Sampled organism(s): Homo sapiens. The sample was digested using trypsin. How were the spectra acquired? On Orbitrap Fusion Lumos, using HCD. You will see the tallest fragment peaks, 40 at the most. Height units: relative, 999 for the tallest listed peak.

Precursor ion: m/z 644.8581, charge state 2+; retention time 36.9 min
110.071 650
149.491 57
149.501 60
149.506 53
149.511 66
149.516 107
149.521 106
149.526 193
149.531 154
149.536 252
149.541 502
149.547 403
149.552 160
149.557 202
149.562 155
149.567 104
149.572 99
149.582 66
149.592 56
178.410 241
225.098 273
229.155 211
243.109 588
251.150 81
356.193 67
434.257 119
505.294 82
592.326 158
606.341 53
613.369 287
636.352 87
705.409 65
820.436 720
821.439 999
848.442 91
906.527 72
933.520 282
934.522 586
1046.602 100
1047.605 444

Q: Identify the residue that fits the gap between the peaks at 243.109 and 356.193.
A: The gap is 113.084, which matches leucine or isoleucine (L/I), residue mass 113.084.

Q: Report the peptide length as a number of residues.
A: 9 residues long.

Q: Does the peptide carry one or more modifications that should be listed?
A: Yes - a TMTpro tag on the N-terminus.

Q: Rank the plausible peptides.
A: [TMTpro]-EASIDILHS [0.99]

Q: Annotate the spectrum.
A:
| m/z | ion |
|---|---|
| 110.071 | Imm-H |
| 225.098 | y2-H2O |
| 243.109 | y2 |
| 356.193 | y3 |
| 434.257 | b1 |
| 505.294 | b2 |
| 592.326 | b3 |
| 705.409 | b4 |
| 820.436 | b5 |
| 933.520 | b6 |
| 1046.602 | b7 |